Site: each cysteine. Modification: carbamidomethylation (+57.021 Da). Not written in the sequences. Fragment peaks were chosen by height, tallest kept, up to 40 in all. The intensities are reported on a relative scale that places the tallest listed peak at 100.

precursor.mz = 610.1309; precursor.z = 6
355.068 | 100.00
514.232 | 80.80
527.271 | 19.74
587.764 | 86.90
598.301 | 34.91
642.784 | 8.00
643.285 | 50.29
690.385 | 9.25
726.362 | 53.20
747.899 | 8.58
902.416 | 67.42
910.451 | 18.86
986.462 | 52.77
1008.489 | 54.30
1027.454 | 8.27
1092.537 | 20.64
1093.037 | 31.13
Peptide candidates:
1) VLGAMFNDEKYFAHHAALPAVAQFGDEGAANHTR	0.60
Precursor neutral mass: 3654.742 Da
Annotated peaks: 527.271 [y4]; 598.301 [y5]; 726.362 [y7]; 1027.454 [y10]; 514.232 [y10²⁺]; 587.764 [y11²⁺]; 1008.489 [b18²⁺]; 1092.537 [b20²⁺]; 642.784 [y12-H2O²⁺]; 643.285 [y12-NH3²⁺]; 1093.037 [b20²⁺ isotope]

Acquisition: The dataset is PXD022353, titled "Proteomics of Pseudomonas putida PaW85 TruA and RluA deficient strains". In terms of species, the sample is from Pseudomonas putida KT2440. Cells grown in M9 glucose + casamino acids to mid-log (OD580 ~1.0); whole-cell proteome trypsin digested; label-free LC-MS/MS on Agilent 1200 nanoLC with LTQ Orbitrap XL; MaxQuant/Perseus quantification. The sample: strain: PaW85 (KT2440 isogenic); material: whole cells; genotype: rluA deletion; medium: M9 glucose + casamino acids; time: mid-log phase. Cleaved with trypsin. Acquired on LTQ Orbitrap XL.